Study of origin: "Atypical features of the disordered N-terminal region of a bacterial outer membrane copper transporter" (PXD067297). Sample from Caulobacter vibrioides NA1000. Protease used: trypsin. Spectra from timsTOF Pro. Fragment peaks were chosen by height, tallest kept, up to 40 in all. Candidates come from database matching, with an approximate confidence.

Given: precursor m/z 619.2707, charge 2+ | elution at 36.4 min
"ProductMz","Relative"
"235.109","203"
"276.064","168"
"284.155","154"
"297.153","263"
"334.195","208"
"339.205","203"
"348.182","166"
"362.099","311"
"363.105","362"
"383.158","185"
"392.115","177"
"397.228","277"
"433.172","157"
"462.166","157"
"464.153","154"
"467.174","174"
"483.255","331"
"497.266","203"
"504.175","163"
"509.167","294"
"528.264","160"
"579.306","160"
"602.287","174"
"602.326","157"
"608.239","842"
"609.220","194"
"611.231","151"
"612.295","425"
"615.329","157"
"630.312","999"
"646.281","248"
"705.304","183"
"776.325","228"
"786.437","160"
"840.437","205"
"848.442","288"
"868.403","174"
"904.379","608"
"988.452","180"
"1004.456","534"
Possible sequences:
#1 MDDVFPAQVSE [0.95]
Modified residues: none; Chemical formula: C53H80N12O20S; Monoisotopic mass: 1236.5333 Da; Cleavages seen: 5 of 10; Taxon: Caulobacter vibrioides; Precursor neutral mass: 1236.527 Da; Order not shown by the fragments: M1-D3, V4-F5, V9-E11
Peak labels: internal-PAQ = 297.153, b(3) = 362.099, internal-PAQVS = 483.255, b(5) = 608.239, y(6)-H2O = 612.295, y(6) = 630.312, b(6) = 705.304, b(7) = 776.325, b(8) = 904.379